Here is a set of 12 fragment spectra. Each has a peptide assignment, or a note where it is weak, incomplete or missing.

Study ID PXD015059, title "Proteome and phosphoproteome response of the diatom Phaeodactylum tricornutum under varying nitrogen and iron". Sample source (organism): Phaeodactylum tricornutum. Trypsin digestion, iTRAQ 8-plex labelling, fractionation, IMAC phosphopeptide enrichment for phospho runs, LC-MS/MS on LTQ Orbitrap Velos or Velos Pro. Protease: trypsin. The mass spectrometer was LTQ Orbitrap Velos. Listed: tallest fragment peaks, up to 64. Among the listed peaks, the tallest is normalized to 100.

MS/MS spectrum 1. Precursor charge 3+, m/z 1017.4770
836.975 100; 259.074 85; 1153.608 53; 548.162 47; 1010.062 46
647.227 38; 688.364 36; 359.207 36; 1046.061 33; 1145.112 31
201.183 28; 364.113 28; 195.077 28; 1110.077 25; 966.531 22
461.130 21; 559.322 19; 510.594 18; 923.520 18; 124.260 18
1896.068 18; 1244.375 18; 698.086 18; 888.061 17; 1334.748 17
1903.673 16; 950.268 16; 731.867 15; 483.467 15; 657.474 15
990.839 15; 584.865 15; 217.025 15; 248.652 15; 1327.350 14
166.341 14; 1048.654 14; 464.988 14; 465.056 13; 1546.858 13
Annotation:
ion	m/z
y3	359.21
y5	559.32
y6	688.36
y9	1334.75
y12++	836.98
y15++	966.53
y16++	1010.06
y18++	1110.08
y19++	1153.61
b3	364.11
y19-NH3++	1145.11
b2-H2O	259.07
b4-H2O	461.13
b5-H3PO4	548.16
b6-H3PO4	647.23
Peptide call: (+42.01)-SM(+15.99)SDS(+79.97)VSEASSATPLQVK(+304.21)DESISPR [40%]; (+42.01)-S(+79.97)M(+15.99)SDSVSEASSATPLQVK(+304.21)DESISPR [35%]; (+42.01)-SM(+15.99)S(+79.97)DSVSEASSATPLQVK(+304.21)DESISPR [15%]

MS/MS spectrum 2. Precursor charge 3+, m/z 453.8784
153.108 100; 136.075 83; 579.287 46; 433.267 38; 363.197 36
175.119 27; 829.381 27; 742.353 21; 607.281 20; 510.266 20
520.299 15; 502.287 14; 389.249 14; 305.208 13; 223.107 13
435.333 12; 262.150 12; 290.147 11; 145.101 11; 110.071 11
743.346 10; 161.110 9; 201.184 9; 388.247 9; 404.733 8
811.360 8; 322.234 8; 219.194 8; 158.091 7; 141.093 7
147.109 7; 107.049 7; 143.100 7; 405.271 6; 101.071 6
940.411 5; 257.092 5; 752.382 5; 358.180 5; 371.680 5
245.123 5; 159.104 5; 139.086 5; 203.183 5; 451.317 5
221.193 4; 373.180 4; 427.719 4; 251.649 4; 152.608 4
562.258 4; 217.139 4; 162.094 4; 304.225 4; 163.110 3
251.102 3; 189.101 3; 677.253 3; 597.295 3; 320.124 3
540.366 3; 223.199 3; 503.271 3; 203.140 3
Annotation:
ion	m/z
y1	175.12
y2	262.15
y3	363.20
y4	510.27
y5	677.25
b1	433.27
b2	520.30
y1-NH3	158.09
y2-NH3	245.12
y5-H3PO4	579.29
y5-H3PO4++	290.15
y6-H3PO4	742.35
y6-H3PO4++	371.68
y7-H3PO4	829.38
b2-H2O	502.29
b2-NH3	503.27
b4-H3PO4	752.38
a1	405.27
SY-CO internal	223.11
SY internal	251.10
imm Q	101.07
imm Y	136.08
Peptide call: (+304.21)-QSYS(+79.97)FTSR [99%]

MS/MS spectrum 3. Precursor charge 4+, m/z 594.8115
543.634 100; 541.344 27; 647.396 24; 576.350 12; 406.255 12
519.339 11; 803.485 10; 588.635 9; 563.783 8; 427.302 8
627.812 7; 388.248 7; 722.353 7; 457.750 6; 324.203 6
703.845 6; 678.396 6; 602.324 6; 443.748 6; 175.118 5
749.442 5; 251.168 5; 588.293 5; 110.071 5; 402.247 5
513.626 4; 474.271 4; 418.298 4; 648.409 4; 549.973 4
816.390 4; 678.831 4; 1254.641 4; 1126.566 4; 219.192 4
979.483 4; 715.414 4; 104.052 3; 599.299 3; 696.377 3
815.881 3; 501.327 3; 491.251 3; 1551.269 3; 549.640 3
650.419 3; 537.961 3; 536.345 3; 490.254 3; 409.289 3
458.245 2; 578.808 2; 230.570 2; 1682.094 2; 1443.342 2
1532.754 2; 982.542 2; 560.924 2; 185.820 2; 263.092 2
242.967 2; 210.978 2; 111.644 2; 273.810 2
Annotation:
ion	m/z
y1	175.12
y5	541.34
y6	678.40
y7	749.44
y9	979.48
y9++	490.25
y10	1126.57
y10++	563.78
y11++	599.30
y12	1254.64
y12++	627.81
y16++	815.88
b1	406.26
b2	519.34
b3	647.40
b5	803.49
b2-H2O	501.33
imm M	104.05
imm H	110.07
y16++ 13C	816.39
Peptide call: (+304.21)-TIQVGMSTGAFDDAHPGIVR [99%]

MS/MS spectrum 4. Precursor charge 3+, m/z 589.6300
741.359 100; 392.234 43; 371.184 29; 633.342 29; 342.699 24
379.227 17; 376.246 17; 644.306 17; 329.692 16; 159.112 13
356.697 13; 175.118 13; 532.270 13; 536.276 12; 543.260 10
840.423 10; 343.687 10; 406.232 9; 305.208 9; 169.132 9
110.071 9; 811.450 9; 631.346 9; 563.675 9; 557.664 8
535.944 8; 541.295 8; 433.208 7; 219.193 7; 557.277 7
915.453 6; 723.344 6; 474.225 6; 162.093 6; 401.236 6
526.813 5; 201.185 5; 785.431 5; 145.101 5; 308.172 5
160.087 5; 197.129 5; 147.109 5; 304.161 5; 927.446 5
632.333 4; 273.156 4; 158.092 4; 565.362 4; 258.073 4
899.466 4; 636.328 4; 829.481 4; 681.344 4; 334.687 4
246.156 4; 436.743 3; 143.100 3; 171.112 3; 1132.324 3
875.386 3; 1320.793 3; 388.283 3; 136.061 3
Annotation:
ion	m/z
y1	175.12
y5	543.26
y6	644.31
y7	741.36
y7++	371.18
y8	840.42
b1	376.25
b6	927.45
y1-NH3	158.09
y7-H2O	723.34
b4-H3PO4	633.34
imm H	110.07
intact tag	305.21
Peptide call: (+304.21)-ASTS(+79.97)PVVPTGHSSR [70%]; (+304.21)-AST(+79.97)SPVVPTGHSSR [15%]; (+304.21)-AS(+79.97)TSPVVPTGHSSR [10%]

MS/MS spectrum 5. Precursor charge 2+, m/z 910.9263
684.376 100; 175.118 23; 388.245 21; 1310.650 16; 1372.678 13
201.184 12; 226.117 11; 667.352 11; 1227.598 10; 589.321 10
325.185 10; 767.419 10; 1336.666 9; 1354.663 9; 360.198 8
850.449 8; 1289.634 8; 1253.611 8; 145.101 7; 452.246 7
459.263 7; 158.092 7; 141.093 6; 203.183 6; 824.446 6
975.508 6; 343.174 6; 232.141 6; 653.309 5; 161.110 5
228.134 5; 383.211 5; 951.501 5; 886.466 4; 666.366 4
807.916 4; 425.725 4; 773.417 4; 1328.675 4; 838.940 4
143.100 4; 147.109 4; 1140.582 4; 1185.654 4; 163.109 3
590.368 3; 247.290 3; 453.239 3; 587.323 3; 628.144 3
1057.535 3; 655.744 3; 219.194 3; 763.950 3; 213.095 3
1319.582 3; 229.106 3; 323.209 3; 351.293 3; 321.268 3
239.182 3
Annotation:
ion	m/z
y1	175.12
y2	232.14
y3	360.20
y4	459.26
y6	587.32
y7	684.38
b1	452.25
y1-NH3	158.09
y3-NH3	343.17
y7-NH3	667.35
y8-H3PO4	767.42
b3-CH4SO	589.32
PGA internal	226.12
GAV internal	228.13
PGAV internal	325.19
Peptide call: (+304.21)-M(+15.99)SNTTTT(+79.97)PGAVQGR [40%]; (+304.21)-M(+15.99)SNTT(+79.97)TTPGAVQGR [30%]; (+304.21)-M(+15.99)SNT(+79.97)TTTPGAVQGR [20%]; (+304.21)-M(+15.99)S(+79.97)NTTTTPGAVQGR [5%]

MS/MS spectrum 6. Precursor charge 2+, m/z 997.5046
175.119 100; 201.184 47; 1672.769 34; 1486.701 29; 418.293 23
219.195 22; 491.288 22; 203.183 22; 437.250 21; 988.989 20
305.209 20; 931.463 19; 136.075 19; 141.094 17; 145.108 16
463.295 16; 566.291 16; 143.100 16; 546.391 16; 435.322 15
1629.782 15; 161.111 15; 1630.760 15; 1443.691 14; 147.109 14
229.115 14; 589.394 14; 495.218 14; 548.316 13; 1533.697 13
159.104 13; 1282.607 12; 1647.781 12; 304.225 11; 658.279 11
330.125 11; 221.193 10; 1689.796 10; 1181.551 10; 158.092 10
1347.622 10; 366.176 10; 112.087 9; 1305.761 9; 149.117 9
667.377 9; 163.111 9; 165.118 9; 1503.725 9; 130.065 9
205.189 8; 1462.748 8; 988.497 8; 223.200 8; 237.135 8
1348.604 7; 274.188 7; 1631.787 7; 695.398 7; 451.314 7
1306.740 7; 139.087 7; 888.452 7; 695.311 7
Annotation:
ion	m/z
y1	175.12
y2	274.19
y3	437.25
y4	566.29
y12	1503.73
b1	491.29
b2	548.32
y1-NH3	158.09
y7-NH3	931.46
y9-NH3	1181.55
y10-NH3	1282.61
y12-NH3	1486.70
a1	463.30
p-H2O++	988.50
p-NH3++	988.99
imm R-NH3	112.09
imm Y	136.08
Peptide call: (+304.21)-WGFTSYPREEYVR [99%]

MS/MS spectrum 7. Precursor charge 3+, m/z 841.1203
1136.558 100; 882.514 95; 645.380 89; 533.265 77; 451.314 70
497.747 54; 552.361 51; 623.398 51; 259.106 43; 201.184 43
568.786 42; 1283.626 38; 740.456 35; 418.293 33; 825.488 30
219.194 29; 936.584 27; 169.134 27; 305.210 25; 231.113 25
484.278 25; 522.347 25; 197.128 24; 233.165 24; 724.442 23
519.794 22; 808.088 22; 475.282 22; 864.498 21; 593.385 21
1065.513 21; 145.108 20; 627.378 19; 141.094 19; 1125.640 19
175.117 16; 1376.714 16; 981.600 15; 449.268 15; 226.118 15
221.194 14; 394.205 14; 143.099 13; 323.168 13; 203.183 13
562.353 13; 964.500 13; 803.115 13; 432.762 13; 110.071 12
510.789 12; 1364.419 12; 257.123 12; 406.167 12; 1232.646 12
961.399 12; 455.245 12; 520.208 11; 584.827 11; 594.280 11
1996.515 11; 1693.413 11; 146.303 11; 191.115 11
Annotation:
ion	m/z
y1	451.31
y2	552.36
y3	623.40
y4	724.44
y5	825.49
y6	882.51
y9	1125.64
b1	418.29
b3	562.35
b8	1065.51
b9	1136.56
b10	1283.63
y6-H2O	864.50
b4-H3PO4	645.38
PGA internal	226.12
PPGA internal	323.17
PPGAA internal	394.21
intact tag	305.21
Peptide call: (+304.21)-LGST(+79.97)PPGAAFIGSVGTTATK(+304.21) [95%]

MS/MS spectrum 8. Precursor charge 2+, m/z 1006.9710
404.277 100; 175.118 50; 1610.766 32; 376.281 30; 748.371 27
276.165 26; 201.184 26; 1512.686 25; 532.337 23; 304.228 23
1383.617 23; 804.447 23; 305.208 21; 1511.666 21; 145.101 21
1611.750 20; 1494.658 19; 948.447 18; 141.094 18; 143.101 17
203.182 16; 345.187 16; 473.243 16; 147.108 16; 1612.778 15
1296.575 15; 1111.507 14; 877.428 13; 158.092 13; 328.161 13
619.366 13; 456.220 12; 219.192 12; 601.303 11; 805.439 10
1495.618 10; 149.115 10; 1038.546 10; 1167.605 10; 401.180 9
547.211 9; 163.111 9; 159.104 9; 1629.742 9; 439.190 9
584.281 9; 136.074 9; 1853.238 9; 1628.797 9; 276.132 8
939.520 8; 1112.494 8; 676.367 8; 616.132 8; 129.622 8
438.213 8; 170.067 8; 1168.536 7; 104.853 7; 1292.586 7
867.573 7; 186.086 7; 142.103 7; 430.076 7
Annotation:
ion	m/z
y1	175.12
y2	276.17
b1	404.28
b2	532.34
b3	619.37
b5	804.45
b7	1038.55
y1-NH3	158.09
y3-H3PO4	345.19
y4-H3PO4	473.24
y5-H3PO4	601.30
y6-H3PO4	748.37
y8-H3PO4	948.45
y9-H3PO4	1111.51
y12-H3PO4	1383.62
y13-H3PO4	1511.67
a1	376.28
GQ internal	186.09
FQ internal	276.13
imm Y	136.07
Peptide call: (+304.21)-VQSGQYAEFQQS(+79.97)TR [95%]; (+304.21)-VQSGQYAEFQQST(+79.97)R [5%]

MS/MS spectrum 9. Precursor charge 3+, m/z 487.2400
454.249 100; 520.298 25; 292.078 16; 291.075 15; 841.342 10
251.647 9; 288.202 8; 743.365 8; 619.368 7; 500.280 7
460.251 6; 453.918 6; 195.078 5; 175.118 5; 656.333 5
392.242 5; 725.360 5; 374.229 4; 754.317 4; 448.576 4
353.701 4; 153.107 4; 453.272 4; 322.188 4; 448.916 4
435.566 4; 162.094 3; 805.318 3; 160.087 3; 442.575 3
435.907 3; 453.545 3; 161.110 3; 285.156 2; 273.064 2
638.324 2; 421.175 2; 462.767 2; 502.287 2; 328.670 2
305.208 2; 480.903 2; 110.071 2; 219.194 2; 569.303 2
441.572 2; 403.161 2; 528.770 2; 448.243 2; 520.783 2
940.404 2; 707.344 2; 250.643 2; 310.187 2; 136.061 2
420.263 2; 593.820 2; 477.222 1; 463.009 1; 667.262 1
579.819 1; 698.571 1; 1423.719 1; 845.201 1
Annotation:
ion	m/z
y1	175.12
y2	288.20
y4	500.28
y4++	250.64
y6	754.32
y7	841.34
y7++	421.18
y8	940.40
b1	392.24
b2	520.30
b3	619.37
y5-H3PO4	569.30
y5-H3PO4++	285.16
y6-H3PO4	656.33
y6-H3PO4++	328.67
y7-H3PO4	743.37
b2-H2O	502.29
Peptide call: (+304.21)-SQVSSS(+79.97)PDLR [98%]

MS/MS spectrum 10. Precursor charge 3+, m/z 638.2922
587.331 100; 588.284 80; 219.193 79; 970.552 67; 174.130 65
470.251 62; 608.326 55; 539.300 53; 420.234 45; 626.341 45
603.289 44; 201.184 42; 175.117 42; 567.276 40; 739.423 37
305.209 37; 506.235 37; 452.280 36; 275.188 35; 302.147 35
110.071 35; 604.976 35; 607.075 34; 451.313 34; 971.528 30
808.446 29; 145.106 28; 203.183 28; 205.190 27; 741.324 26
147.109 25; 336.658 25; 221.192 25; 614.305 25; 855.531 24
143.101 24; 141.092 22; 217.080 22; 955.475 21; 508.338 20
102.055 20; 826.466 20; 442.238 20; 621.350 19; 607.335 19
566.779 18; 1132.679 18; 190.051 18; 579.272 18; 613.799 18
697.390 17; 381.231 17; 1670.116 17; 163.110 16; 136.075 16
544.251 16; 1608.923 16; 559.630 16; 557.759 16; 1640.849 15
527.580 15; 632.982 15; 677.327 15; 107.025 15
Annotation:
ion	m/z
y1	175.12
y4	506.24
y5	603.29
y5++	302.15
b1	452.28
b3	626.34
b4	739.42
y4-CH4SO	442.24
y6-H3PO4++	336.66
b3-H2O	608.33
b5-H2O	808.45
imm E	102.06
intact tag	305.21
Peptide call: (+304.21)-FSSLSETSS(+79.97)PPSM(+15.99)R [80%]; (+304.21)-FSSLSET(+79.97)SSPPSM(+15.99)R [10%]; (+304.21)-FSSLSETS(+79.97)SPPSM(+15.99)R [5%]

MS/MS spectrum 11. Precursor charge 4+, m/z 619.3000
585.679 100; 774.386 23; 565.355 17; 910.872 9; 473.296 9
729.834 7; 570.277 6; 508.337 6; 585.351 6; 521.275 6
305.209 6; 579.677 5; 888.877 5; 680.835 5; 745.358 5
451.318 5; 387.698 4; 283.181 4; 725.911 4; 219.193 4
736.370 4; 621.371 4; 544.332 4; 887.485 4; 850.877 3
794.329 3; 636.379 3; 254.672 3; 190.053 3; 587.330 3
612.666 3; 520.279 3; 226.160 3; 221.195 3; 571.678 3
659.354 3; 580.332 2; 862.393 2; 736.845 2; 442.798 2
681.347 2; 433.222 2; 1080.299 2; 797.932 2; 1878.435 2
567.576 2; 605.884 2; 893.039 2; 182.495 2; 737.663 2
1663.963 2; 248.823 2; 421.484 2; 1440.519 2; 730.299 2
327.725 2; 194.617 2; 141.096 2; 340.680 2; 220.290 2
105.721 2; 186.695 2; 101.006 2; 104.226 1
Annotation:
ion	m/z
y1	451.32
y1++	226.16
y2	508.34
y2++	254.67
y3	565.36
y3++	283.18
y4	636.38
y11++	729.83
y12++	794.33
y13++	850.88
b2	473.30
b3	544.33
b4	659.35
b5	774.39
b6	887.49
y11-H3PO4++	680.84
y12-H3PO4++	745.36
b14-H2O++	910.87
intact tag	305.21
Peptide call: (+304.21)-PAADDLEDTNHS(+79.97)TSAGGK(+304.21) [35%]; (+304.21)-PAADDLEDTNHSTS(+79.97)AGGK(+304.21) [25%]; (+304.21)-PAADDLEDT(+79.97)NHSTSAGGK(+304.21) [15%]; (+304.21)-PAADDLEDTNHST(+79.97)SAGGK(+304.21) [15%]

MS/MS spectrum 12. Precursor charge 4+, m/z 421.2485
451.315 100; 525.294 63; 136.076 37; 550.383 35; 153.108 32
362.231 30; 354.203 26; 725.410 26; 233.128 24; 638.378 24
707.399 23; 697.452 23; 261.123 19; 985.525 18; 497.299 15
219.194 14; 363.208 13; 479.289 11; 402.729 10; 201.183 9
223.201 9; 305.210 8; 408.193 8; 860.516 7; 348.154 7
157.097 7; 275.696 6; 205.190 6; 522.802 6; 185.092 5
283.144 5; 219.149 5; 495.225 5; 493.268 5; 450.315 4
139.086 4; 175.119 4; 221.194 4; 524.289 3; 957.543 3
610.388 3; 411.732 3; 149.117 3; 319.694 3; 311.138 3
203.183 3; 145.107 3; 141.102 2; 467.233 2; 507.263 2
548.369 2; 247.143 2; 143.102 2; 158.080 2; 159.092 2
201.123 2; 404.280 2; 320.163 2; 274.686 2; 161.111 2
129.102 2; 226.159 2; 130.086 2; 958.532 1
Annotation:
ion	m/z
y1	451.32
y1++	226.16
y2	550.38
y2++	275.70
y3	697.45
y4	860.52
y5++	479.29
y6++	522.80
b1	362.23
b2	525.29
b3	638.38
b4	725.41
b6	985.53
b4-H2O	707.40
a2	497.30
a3	610.39
SP-CO internal	157.10
SP internal	185.09
IS internal	201.12
FV-CO internal	219.15
PY-CO internal	233.13
FV internal	247.14
PY internal	261.12
YF-CO internal	283.14
YF internal	311.14
SPY internal	348.15
SPYF internal	495.23
imm Y	136.08
intact tag	305.21
Peptide call: (+304.21)-GYISPYFVK(+304.21) [99%]